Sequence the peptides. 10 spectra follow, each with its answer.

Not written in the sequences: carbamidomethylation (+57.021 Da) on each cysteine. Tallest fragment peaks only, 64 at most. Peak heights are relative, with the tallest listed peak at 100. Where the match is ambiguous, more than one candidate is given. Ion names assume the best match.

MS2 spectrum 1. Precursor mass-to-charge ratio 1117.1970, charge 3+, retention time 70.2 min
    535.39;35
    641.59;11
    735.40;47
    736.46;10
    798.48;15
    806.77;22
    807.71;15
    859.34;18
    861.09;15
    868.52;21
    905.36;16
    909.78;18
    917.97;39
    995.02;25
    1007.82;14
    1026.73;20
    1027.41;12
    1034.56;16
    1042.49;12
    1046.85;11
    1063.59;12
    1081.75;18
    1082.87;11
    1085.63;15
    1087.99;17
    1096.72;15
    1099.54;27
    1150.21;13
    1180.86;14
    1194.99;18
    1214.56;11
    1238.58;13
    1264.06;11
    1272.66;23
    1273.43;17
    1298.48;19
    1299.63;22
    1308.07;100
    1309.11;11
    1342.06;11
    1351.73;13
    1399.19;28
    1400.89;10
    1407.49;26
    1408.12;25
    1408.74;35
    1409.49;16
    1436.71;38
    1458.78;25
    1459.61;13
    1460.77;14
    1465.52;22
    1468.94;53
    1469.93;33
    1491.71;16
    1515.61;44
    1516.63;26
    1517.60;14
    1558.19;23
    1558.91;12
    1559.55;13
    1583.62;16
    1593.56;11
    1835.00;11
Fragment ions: y4 at 535.39, y6 at 735.40, y8 at 905.36, y11 at 1298.48, y12 at 1458.78, y13 at 1515.61, y27++ at 1468.94, y29++ at 1583.62, b17++ at 868.52, b18 at 1835.00, b18++ at 917.97, b20++ at 1026.73, b24++ at 1272.66, b25++ at 1308.07, b26++ at 1351.73, b27++ at 1408.12, b29++ at 1558.91, b27-H2O++ at 1399.19, y6 iso1 at 736.46, y12 iso1 at 1459.61, y13 iso1 at 1516.63
Putative IDs:
#1 LADLPAGAIASHEFVNEVGCYDDVASIDWSK (confidence 0.90)
Precursor mass error: +2.5 ppm
Intensity explained: 45%
Source protein: DUF7907 domain-containing protein (HYQ45_007955, A0A8I2ZP84)
Measured neutral mass: 3348.569 Da
Order not shown by the fragments: L1-A2, D3-L4, P5-E17, Y21-D23, D28-W29, S30-K31

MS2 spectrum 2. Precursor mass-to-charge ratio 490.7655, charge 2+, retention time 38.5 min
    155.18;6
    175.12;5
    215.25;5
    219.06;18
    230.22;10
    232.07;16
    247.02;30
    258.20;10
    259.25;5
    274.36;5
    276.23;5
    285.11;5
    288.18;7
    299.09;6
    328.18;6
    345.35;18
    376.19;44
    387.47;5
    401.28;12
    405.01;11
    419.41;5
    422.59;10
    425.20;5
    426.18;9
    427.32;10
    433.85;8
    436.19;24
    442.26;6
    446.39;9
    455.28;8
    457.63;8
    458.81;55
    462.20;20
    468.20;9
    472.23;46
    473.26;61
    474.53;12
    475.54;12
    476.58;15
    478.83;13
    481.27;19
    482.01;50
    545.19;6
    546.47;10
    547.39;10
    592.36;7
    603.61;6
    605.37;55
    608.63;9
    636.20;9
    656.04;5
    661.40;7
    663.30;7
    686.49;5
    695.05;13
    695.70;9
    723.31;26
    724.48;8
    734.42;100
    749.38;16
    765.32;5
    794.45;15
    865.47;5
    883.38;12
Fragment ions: y1 at 175.12, y2 at 232.07, y3 at 345.35, y5 at 605.37, y6 at 734.42, b2 at 247.02, b3 at 376.19, b5 at 636.20, b6 at 749.38, y3-NH3 at 328.18, a2 at 219.06, precursor-H2O++ at 482.01
Putative IDs:
#1 M(ox)VEIFLGR (confidence 0.99)
Precursor mass error: +0.4 ppm
Intensity explained: 37%
Measured neutral mass: 979.516 Da
Order not shown by the fragments: M1-V2, I4-F5

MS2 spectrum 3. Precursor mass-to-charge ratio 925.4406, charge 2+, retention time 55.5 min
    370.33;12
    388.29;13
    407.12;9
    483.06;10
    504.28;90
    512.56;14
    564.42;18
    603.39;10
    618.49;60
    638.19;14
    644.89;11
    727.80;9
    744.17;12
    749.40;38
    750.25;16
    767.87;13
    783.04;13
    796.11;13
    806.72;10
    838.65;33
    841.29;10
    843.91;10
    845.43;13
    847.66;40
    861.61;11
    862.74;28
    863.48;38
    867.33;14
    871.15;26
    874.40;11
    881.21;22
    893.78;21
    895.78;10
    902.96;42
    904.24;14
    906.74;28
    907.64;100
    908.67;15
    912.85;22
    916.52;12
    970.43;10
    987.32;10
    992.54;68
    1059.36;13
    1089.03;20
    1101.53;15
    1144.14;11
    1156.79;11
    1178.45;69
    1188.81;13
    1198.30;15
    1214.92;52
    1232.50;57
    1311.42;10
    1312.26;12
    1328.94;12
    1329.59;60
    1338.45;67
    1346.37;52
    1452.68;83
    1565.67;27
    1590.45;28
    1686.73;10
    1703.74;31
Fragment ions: y3 at 407.12, y4 at 504.28, y5 at 618.49, y6 at 749.40, y7 at 863.48, y8 at 992.54, y9 at 1178.45, y10 at 1338.45, y11 at 1452.68, y12 at 1565.67, y13++ at 847.66, b8 at 987.32, b9 at 1101.53, b10 at 1232.50, b11 at 1346.37, b14 at 1703.74, b7-NH3 at 841.29, b8-NH3 at 970.43, b14-NH3 at 1686.73, a4 at 370.33, precursor-H2O++ at 916.52, y6 iso1 at 750.25
Putative IDs:
#1 VGQLNCWENMNPFLK (confidence 0.99)
Precursor mass error: +0.8 ppm
Intensity explained: 50%
Measured neutral mass: 1848.867 Da
Order not shown by the fragments: V1-G2, F13-L14

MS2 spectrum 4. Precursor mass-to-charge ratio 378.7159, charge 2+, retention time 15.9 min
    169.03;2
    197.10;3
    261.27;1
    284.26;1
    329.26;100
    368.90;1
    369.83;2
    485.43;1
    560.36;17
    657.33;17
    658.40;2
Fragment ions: y3 at 261.27, y6 at 560.36, y7 at 657.33, y7++ at 329.26, b2 at 197.10, a2 at 169.03, precursor-H2O++ at 369.83, y7 iso1 at 658.40
Putative IDs:
#1 VPADIGGK (confidence 0.90)
Precursor mass error: -0.7 ppm
Intensity explained: 97%
Measured neutral mass: 755.417 Da
Order not shown by the fragments: A3-I5, G6-K8

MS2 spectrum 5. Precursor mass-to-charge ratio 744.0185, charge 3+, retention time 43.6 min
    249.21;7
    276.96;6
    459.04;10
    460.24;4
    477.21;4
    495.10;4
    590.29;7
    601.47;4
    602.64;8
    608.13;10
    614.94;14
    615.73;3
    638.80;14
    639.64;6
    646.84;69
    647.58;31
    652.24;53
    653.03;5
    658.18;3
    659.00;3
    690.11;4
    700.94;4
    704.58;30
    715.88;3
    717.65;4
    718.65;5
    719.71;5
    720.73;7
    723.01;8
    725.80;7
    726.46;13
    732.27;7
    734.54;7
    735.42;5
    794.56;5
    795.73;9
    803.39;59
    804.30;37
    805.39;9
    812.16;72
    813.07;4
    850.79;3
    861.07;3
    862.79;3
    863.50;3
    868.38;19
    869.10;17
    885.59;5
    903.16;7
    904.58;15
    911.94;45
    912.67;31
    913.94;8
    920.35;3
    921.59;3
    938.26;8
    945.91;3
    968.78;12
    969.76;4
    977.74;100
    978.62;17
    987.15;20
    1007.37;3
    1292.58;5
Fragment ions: y5 at 601.47, y7 at 885.59, y10 at 1292.58, y10++ at 646.84, y11++ at 704.58, y13++ at 812.16, y15++ at 911.94, y16++ at 977.74, y16+++ at 652.24, b2 at 276.96, b4 at 495.10, b5 at 608.13, b8 at 938.26, b4-H2O at 477.21, b5-H2O at 590.29, b8-H2O at 920.35, a2 at 249.21, y14++ or y7-NH3 at 868.38, y16-H2O++ or y16-NH3++ at 968.78
Putative IDs:
#1 YLMSLQSDPYM(ox)FHQANLR (confidence 0.90)
Precursor mass error: -0.5 ppm
Intensity explained: 51%
Measured neutral mass: 2229.034 Da
Order not shown by the fragments: Y1-L2, Q6-S7, P9-M11, F12-H13, Q14-R18

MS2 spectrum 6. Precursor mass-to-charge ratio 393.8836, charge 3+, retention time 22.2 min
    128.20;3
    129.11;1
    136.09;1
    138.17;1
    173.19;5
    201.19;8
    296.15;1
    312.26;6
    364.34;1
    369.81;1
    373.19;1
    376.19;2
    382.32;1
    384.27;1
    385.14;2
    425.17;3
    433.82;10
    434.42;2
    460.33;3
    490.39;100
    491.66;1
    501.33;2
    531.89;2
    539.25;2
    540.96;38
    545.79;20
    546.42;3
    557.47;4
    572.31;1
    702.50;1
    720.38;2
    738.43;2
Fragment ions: y5 at 460.33, y6++ at 312.26, y7 at 738.43, y8++ at 433.82, y9++ at 490.39, y10++ at 540.96, b2 at 201.19, b5 at 557.47, y10-H2O++ at 531.89, a2 at 173.19
Putative IDs:
#1 VTIQDYAGGKK (confidence 0.99)
Precursor mass error: -0.5 ppm
Intensity explained: 76%
Measured neutral mass: 1178.629 Da
Order not shown by the fragments: A7-K11

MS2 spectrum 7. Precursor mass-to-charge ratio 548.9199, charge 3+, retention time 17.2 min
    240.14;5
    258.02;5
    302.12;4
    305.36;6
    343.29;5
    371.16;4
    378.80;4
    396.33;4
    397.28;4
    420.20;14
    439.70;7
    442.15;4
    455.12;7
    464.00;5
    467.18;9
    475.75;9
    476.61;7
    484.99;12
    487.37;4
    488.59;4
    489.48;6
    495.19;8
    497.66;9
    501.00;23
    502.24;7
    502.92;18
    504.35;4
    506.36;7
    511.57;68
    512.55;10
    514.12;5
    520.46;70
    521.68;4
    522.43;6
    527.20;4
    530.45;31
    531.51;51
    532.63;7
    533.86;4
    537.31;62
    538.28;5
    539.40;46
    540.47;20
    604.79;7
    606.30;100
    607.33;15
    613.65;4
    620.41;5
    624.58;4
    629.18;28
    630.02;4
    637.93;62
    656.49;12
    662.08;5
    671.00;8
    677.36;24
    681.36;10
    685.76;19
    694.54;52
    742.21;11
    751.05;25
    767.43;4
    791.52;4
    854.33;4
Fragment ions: y4 at 420.20, y6 at 606.30, y7 at 677.36, y8 at 791.52, y8++ at 396.33, y9++ at 439.70, y10++ at 497.66, y13++ at 637.93, y14++ at 694.54, y15++ at 751.05, y15+++ at 501.00, b3 at 258.02, b4 at 371.16, b8 at 767.43, b9 at 854.33, b10++ at 484.99, b11++ at 520.46, b14++ at 671.00, b3-H2O at 240.14, b10-H2O++ at 475.75, y6 iso1 at 607.33
Putative IDs:
#1 GSLIGHSDSNAGEDTGK (confidence 0.99)
Precursor mass error: -0.5 ppm
Intensity explained: 45%
Measured neutral mass: 1643.738 Da
Order not shown by the fragments: G1-S2, G5-S7, G12-E13, T15-K17

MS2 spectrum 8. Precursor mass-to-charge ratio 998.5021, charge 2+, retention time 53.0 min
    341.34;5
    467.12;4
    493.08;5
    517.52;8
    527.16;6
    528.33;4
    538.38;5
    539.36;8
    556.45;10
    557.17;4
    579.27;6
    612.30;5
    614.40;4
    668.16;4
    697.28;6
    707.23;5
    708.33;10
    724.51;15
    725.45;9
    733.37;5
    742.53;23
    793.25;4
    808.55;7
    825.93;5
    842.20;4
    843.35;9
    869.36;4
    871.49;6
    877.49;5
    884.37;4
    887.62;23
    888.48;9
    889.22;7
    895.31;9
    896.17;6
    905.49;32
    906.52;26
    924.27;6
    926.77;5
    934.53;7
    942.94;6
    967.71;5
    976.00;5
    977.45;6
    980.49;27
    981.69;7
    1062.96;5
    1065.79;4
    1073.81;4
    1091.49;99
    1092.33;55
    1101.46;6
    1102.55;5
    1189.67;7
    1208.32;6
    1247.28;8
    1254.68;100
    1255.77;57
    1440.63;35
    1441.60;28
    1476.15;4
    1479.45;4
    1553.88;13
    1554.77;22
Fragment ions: y4 at 517.52, y6 at 808.55, y7 at 895.31, y9 at 1091.49, y10 at 1254.68, y11 at 1440.63, y12 at 1553.88, b5 at 556.45, b6 at 742.53, b7 at 905.49, b9 at 1101.46, y8-NH3 at 977.45, b5-H2O at 538.38, b5-NH3 at 539.36, b6-H2O at 724.51, b7-H2O at 887.62, y7 iso1 at 896.17, y9 iso1 at 1092.33, b9 iso1 at 1102.55, y10 iso1 at 1255.77, y11 iso1 at 1441.60
Putative IDs:
#1 SQNLLWYPVSQYDNIR (confidence 0.90)
Precursor mass error: +2.3 ppm
Intensity explained: 65%
Measured neutral mass: 1994.990 Da
Order not shown by the fragments: S1-L4, P8-V9, Q11-Y12, D13-R16

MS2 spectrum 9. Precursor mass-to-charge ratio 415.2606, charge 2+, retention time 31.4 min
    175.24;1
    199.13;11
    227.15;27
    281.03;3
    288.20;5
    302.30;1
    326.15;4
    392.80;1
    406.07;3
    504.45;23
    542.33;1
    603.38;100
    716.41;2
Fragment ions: y2 at 288.20, y4 at 504.45, y5 at 603.38, y6 at 716.41, b2 at 227.15, b3 at 326.15, b5 at 542.33, a2 at 199.13, precursor-H2O++ at 406.07
Putative IDs:
#1 LLVSELR (confidence 0.98)
Precursor mass error: -0.3 ppm
Intensity explained: 96%
Measured neutral mass: 828.507 Da
Order not shown by the fragments: S4-E5, L6-R7

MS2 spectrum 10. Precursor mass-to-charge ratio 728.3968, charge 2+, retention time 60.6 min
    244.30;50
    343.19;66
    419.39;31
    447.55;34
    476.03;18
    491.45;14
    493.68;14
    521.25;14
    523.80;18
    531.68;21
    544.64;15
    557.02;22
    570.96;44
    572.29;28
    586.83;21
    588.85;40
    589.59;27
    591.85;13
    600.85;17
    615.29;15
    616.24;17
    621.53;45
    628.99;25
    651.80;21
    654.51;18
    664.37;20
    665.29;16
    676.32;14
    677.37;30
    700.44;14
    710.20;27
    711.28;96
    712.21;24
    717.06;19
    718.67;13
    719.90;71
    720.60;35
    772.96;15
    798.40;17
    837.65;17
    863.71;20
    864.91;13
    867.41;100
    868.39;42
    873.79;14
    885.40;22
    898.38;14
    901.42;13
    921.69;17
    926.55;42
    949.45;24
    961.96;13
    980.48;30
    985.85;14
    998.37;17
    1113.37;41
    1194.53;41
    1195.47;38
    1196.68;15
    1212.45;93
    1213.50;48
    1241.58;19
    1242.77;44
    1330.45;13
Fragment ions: y2 at 244.30, y3 at 343.19, y6 at 720.60, y7 at 867.41, y8 at 980.48, y10 at 1241.58, y10++ at 621.53, b4 at 476.03, b9 at 1113.37, b10 at 1212.45, b5-NH3 at 572.29, b10-H2O at 1194.53, y7 iso1 at 868.39, b10-H2O iso1 at 1195.47, b10 iso1 at 1213.50
Putative IDs:
#1 ITFNLFYDVVPK (confidence 0.99)
Precursor mass error: -1.3 ppm
Intensity explained: 38%
Source protein: Peptidyl-prolyl cis-trans isomerase (HYQ45_007958, A0A8I3ARJ3)
Measured neutral mass: 1454.779 Da
Order not shown by the fragments: I1-T2, F3-N4, Y7-V9, P11-K12

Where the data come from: Sample source (organism): Verticillium longisporum. Sample conditions: strain: Vl43; material: culture supernatant (exoproteome); medium: simulated xylem medium; time: 4 days in test medium after 4 days pre-culture. The proteins had been digested by trypsin. Tandem mass spectra were obtained on LTQ Orbitrap Velos by means of CID fragmentation. Low-resolution MS/MS; allow 0.5 m/z on fragment masses.